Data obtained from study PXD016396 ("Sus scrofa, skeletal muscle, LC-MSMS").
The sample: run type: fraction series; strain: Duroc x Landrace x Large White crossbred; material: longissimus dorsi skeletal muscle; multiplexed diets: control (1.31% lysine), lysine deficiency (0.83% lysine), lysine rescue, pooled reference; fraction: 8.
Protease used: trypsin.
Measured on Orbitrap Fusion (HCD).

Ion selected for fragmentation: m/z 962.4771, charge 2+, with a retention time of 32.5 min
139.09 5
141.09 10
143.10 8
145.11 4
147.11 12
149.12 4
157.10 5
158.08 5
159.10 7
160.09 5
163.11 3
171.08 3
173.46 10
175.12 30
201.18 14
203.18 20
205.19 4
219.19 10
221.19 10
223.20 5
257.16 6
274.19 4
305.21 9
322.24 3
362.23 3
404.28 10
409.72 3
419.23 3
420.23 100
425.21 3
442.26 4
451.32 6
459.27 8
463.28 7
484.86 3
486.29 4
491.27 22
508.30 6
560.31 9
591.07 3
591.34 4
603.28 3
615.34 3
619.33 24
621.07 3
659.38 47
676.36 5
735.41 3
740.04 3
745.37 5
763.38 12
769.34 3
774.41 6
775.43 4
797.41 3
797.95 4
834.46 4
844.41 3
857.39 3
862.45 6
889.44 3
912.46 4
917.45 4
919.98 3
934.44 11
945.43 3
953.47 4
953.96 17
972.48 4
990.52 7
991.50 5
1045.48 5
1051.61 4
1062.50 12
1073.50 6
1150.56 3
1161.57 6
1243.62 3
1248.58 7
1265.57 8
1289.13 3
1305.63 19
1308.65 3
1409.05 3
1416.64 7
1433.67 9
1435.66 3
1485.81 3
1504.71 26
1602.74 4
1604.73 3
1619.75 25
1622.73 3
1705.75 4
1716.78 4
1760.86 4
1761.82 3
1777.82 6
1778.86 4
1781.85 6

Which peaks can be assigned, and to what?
{"y1+": 175.12, "y2+": 274.19, "y4+": 459.27, "y5+": 560.31, "y6+": 659.38, "y7+": 774.41, "y8+": 934.44, "y9+": 1062.50, "y10+": 1161.57, "y11+": 1248.58, "y12+": 1305.63, "y13+": 1433.67, "y14+": 1504.71, "b1+": 420.23, "b2+": 491.27, "b3+": 619.33, "b4+": 676.36, "b5+": 763.38, "b6+": 862.45, "b7+": 990.52, "b8+": 1150.56, "b9+": 1265.57, "y2-NH3+": 257.16, "y9-NH3+": 1045.48, "y13-NH3+": 1416.64, "b5-H2O+": 745.37, "a2+": 463.28, "a3+": 591.34, "a6+": 834.46, "prec-H2O++": 953.47, "prec-NH3++": 953.96}

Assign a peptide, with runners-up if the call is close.
(+304.21)-DAQGSVQC(+57.02)DVTGQVR, 0.99

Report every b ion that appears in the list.
b1, b2, b3, b4, b5, b6, b7, b8 and b9.

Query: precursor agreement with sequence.
The calculated m/z comes out at 962.4784, for an error of -1.4 ppm.

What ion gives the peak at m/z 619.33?
It is b3+ at m/z 619.33: the first 3 residues (DAQ), charge 1+.

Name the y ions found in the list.
y1, y2, y4, y5, y6, y7, y8, y9, y10, y11, y12, y13 and y14.